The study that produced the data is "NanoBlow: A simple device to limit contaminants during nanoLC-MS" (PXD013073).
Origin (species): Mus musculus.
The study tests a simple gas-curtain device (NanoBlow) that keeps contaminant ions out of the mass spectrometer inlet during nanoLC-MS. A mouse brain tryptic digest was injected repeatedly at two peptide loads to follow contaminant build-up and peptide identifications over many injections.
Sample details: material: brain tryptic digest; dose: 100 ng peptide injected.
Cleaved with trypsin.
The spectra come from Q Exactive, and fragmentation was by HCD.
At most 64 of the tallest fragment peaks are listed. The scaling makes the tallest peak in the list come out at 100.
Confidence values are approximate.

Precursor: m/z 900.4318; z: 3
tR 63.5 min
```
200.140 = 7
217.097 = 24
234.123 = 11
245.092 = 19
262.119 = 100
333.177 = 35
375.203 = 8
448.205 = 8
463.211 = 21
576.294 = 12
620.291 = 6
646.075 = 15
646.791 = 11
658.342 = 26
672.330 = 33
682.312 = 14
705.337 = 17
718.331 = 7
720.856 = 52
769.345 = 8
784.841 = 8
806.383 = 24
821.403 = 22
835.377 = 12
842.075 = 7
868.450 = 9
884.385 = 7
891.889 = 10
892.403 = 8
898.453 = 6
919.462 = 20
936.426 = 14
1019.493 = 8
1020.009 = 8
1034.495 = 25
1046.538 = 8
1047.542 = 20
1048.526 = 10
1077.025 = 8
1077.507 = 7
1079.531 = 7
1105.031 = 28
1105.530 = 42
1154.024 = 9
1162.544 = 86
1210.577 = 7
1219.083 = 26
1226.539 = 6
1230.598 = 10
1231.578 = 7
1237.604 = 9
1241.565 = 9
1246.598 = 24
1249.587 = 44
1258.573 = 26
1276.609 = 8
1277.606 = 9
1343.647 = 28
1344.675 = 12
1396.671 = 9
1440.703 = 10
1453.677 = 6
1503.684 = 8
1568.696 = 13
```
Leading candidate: FNIDGNNERPTPPPNVDYPLDGEK with an M+1 precursor 90%
PTMs: none
Elemental formula: C118H176N32O41
Monoisotopic mass: 2697.2671 Da
Source protein: Actin-related protein 10 (Actr10, Q9QZB7)
Location: 231-254
Species: Mus musculus
Neutral mass: 2698.274 Da (M+1 peak)
Peak assignments:
```
200.140 = 7 <unassigned>
217.097 = 24 <unassigned>
234.123 = 11 <a2+>
245.092 = 19 <b2-NH3+>
262.119 = 100 <b2+>
333.177 = 35 <y3+>
375.203 = 8 <b3+>
448.205 = 8 <y4+>
463.211 = 21 <unassigned>
576.294 = 12 <unassigned>
620.291 = 6 <unassigned>
646.075 = 15 <unassigned>
646.791 = 11 <unassigned>
658.342 = 26 <y6+>
672.330 = 33 <y12++>
682.312 = 14 <unassigned>
705.337 = 17 <unassigned>
718.331 = 7 <b13-NH3++>
720.856 = 52 <y13++>
769.345 = 8 <unassigned>
784.841 = 8 <unassigned>
806.383 = 24 <unassigned>
821.403 = 22 <y7+>
835.377 = 12 <unassigned>
842.075 = 7 <unassigned>
868.450 = 9 <unassigned>
884.385 = 7 <unassigned>
891.889 = 10 <unassigned>
892.403 = 8 <unassigned>
898.453 = 6 <unassigned>
919.462 = 20 <unassigned>
936.426 = 14 <y8+>
1019.493 = 8 <y18++>
1020.009 = 8 <unassigned>
1034.495 = 25 <unassigned>
1046.538 = 8 <unassigned>
1047.542 = 20 <unassigned>
1048.526 = 10 <unassigned>
1077.025 = 8 <unassigned>
1077.507 = 7 <unassigned>
1079.531 = 7 <unassigned>
1105.031 = 28 <y20++>
1105.530 = 42 <y20++ M+1>
1154.024 = 9 <y21-NH3++>
1162.544 = 86 <y21++>
1210.577 = 7 <y22-NH3++>
1219.083 = 26 <y22++>
1226.539 = 6 <unassigned>
1230.598 = 10 <unassigned>
1231.578 = 7 <unassigned>
1237.604 = 9 <unassigned>
1241.565 = 9 <b11-NH3+>
1246.598 = 24 <y11+>
1249.587 = 44 <unassigned>
1258.573 = 26 <b11+>
1276.609 = 8 <unassigned>
1277.606 = 9 <unassigned>
1343.647 = 28 <y12+>
1344.675 = 12 <unassigned>
1396.671 = 9 <unassigned>
1440.703 = 10 <y13+>
1453.677 = 6 <unassigned>
1503.684 = 8 <unassigned>
1568.696 = 13 <unassigned>
```